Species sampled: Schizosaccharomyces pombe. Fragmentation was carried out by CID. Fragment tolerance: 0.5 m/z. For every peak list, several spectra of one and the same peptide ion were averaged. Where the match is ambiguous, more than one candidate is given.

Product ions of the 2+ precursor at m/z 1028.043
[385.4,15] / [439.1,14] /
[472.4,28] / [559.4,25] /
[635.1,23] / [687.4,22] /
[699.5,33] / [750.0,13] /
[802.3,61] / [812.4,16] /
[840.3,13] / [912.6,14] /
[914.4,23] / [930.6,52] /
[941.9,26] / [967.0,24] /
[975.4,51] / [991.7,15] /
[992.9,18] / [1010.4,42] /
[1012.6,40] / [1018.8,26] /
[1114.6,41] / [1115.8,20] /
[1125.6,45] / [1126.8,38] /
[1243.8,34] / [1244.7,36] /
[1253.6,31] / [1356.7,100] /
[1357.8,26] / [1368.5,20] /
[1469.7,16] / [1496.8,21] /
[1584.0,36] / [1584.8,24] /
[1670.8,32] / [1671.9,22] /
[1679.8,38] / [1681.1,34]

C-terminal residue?
Arginine, symbol R.

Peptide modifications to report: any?
Yes. To be listed: oxidation on M3.

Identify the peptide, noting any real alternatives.
  DLM(ox)PLIIEALQDQSSPIR, secure

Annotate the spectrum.
385.4: y3, 472.4: y4, 559.4: y5, 687.4: y6, 699.5: b6, 802.3: y7, 812.4: b7, 912.6: y8-H2O, 914.4: y16 2+, 930.6: y8, 1012.6: b9, 1114.6: y10, 1125.6: b10, 1243.8: y11, 1253.6: b11, 1356.7: y12, 1357.8: y12 M+1, 1469.7: y13, 1496.8: b13, 1584.0: b14, 1584.8: b14 M+1, 1670.8: b15, 1671.9: b15 M+1, 1679.8: y15

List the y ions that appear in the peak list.
y3, y4, y5, y6, y7, y8, y10, y11, y12, y13, y15 and y16.

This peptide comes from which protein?
Serine/threonine-protein kinase tor2 (tor2, Q9Y7K2), residues 687 to 704.

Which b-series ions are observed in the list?
b6, b7, b9, b10, b11, b13, b14 and b15.